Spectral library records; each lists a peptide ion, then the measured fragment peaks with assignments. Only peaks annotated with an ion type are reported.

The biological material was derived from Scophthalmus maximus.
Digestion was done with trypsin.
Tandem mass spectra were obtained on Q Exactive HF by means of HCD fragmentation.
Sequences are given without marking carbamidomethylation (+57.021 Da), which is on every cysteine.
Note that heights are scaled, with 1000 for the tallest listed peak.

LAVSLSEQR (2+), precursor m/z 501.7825
peak(112.088, 11) [immonium R-NH3]
peak(143.118, 48) [AV-CO internal]
peak(157.134, 350) [a2]
peak(158.093, 15) [y1-NH3]
peak(159.114, 50) [VS-CO internal]
peak(169.097, 14) [VS-H2O internal]
peak(171.114, 26) [AV internal]
peak(173.129, 12) [SL-CO internal]
peak(175.119, 181) [y1]
peak(185.128, 587) [b2]
peak(187.107, 99) [VS internal]
peak(201.125, 29) [SL internal]
peak(240.136, 11) [AVS-H2O internal]
peak(258.146, 16) [AVS internal]
peak(284.198, 62) [b3]
peak(286.153, 29) [y2-NH3]
peak(303.177, 106) [y2]
peak(307.665, 10) [y5-H2O^2]
peak(316.674, 27) [y5^2]
peak(353.220, 34) [b4-H2O]
peak(371.231, 36) [b4]
peak(400.717, 25) [y7-H2O^2]
peak(409.725, 34) [y7^2]
peak(432.223, 37) [y3]
peak(519.251, 347) [y4]
peak(632.336, 309) [y5]
peak(701.357, 37) [y6-H2O]
peak(702.344, 31) [y6-NH3]
peak(719.368, 1000) [y6]
peak(800.425, 16) [y7-H2O]
peak(818.437, 634) [y7]
peak(871.457, 11) [y8-H2O]
peak(889.475, 240) [y8]
Probability correct: 0.99

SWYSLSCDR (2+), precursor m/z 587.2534
peak(136.076, 243) [immonium Y]
peak(159.092, 63) [immonium W]
peak(175.119, 135) [y1]
peak(201.124, 23) [SL internal]
peak(223.109, 25) [YS-CO internal]
peak(246.124, 528) [a2]
peak(251.103, 38) [YS internal]
peak(274.119, 591) [b2]
peak(437.184, 32) [b3]
peak(450.175, 40) [y3]
peak(506.204, 36) [b4-H2O]
peak(524.216, 20) [b4]
peak(537.208, 239) [y4]
peak(650.292, 167) [y5]
peak(719.320, 27) [y6-H2O]
peak(737.324, 617) [y6]
peak(882.382, 52) [y7-H2O]
peak(883.370, 31) [y7-NH3]
peak(900.388, 1000) [y7]
Probability correct: 0.99